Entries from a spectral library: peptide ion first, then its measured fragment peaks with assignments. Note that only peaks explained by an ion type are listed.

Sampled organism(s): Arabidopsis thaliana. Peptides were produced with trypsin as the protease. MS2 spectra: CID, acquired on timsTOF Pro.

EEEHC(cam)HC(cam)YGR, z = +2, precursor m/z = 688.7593
m/z=1376.526 height=100 label=precursor / m/z=989.394 height=14 label=y7 / m/z=852.334 height=8 label=y6 / m/z=559.722 height=5 label=y8 2+ / m/z=692.304 height=5 label=y5
m/z=555.238 height=4 label=y4 / m/z=525.203 height=4 label=b4 / m/z=982.321 height=2 label=b7 / m/z=822.305 height=1 label=b6 / m/z=395.207 height=1 label=y3
ID confidence: firm, 99%